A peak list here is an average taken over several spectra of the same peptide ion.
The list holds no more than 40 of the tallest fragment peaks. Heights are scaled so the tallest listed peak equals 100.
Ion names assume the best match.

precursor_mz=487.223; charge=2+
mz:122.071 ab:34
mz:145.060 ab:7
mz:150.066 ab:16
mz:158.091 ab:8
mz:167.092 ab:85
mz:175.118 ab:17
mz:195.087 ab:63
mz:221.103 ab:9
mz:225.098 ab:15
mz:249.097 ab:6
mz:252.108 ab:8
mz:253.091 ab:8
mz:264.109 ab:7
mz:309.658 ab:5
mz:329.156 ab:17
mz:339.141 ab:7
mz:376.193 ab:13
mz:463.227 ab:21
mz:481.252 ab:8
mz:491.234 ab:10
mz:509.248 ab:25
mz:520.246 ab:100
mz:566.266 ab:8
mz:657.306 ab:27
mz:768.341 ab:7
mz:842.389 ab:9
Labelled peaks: 175.118: y(1), 376.193: y(3), 463.227: y(4), 520.246: y(5), 657.306: y(6), 329.156: y(6)++, 158.091: y(1)-NH3
Peptide: C[Carbamidomethyl]RHGSNSR
Posterior probability: 0.99
Modified residues: carbamidomethylation on C1 | Molecular formula: C35H60N18O13S | Theoretical neutral mass: 972.4308 Da | Cleavages seen: 5 of 7 | Source protein: Filaggrin-2 (FLG2, Q5D862) | Residues: 153-160 | Protein's organism: Homo sapiens

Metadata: Source organism: Homo sapiens. The fragments were produced by HCD.